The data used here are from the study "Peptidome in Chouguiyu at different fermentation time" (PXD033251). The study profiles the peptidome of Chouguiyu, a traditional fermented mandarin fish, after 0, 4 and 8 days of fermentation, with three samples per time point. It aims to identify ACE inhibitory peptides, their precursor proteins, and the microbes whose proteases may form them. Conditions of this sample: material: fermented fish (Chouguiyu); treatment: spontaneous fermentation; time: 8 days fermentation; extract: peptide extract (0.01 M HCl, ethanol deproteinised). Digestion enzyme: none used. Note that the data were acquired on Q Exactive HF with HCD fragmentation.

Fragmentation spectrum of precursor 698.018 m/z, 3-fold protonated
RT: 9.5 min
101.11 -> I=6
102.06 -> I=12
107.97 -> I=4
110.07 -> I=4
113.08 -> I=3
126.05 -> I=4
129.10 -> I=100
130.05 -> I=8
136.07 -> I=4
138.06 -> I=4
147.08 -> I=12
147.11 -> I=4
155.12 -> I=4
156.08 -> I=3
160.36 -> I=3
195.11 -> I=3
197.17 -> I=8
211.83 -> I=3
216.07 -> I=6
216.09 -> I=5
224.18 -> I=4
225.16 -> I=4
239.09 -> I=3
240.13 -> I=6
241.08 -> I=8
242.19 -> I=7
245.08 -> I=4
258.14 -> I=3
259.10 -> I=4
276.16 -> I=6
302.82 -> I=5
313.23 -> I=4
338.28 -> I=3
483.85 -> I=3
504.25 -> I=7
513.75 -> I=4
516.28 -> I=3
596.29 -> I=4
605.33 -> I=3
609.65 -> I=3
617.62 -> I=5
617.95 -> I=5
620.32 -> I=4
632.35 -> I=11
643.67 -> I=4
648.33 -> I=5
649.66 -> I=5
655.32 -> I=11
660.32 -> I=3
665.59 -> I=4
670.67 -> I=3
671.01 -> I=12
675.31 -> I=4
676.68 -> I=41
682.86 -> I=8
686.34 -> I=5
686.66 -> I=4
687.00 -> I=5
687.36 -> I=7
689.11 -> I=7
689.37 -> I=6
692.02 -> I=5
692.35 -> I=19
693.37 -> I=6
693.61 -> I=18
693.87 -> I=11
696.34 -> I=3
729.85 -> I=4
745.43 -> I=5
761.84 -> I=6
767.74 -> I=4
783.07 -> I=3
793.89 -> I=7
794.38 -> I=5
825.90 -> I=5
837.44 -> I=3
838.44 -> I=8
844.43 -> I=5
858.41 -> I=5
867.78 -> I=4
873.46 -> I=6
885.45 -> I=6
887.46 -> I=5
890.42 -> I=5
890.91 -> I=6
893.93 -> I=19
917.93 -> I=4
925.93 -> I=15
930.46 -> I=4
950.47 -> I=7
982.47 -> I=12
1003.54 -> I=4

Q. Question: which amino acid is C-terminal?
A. Q, that is, glutamine.

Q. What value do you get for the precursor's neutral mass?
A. By the relation M = (m/z − 1.00728) × 3, M is 2091.032 Da.

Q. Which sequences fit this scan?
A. KLAEKDEEM[+15.9949]EQIKRNSQ - 0.99

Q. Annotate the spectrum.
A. a1 = 101.11, imm E = 102.06, b2-NH3++ = 113.08, y1-NH3 = 130.05, y1 = 147.08, b2-H2O = 224.18, b2-NH3 = 225.16, b2 = 242.19, b3 = 313.23, y4 = 504.25, y15+++ = 617.62, y5 = 632.35, y16+++ = 655.32, p-CH4SO+++ = 676.68, p-H2O+++ = 692.02, p-NH3+++ = 692.35, y12-CH4SO++ = 729.85, y6 = 745.43, y12++ = 761.84, y13-CH4SO++ = 793.89, y13++ = 825.90, y14-CH4SO++ = 858.41, y14++ = 890.42, y15-CH4SO++ = 893.93, y15++ = 925.93, y16++ = 982.47